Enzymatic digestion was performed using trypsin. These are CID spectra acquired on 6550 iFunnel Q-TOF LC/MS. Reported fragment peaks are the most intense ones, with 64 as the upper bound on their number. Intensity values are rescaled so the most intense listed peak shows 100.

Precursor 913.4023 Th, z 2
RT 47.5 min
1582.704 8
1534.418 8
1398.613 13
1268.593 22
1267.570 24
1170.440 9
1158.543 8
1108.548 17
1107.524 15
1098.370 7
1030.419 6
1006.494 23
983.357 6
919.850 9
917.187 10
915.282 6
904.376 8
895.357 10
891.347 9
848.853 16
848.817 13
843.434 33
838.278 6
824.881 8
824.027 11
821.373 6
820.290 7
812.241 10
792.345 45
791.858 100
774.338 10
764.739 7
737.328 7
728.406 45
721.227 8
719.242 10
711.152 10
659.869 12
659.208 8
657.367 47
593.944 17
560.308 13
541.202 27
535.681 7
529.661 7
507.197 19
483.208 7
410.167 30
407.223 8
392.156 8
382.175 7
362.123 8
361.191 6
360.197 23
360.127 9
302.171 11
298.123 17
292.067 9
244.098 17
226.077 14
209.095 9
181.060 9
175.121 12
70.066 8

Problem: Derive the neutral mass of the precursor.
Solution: Taking the proton mass 1.00728 off the m/z and then multiplying by 2 gives 1824.790 Da.

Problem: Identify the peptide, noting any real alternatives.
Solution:
- ENPSMC[Carbamidomethyl]TYDAPSLNAR (0.99)

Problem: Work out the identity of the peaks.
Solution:
* 791.858 = y14++
* 657.367 = y6+
* 728.406 = y7+
* 843.434 = y8+
* 410.167 = b4-H2O+
* 541.202 = b5-H2O+
* 1267.570 = y11+
* 360.197 = y3+
* 1006.494 = y9+
* 1107.524 = y10+
* 560.308 = y5+
* 1398.613 = y12+
* 175.121 = y1+
* 719.242 = b6+
* 904.376 = precursor-H2O++
* 70.066 = imm P
* 1582.704 = y14+
* 820.290 = b7+
* 1098.370 = b9+
* 983.357 = b8+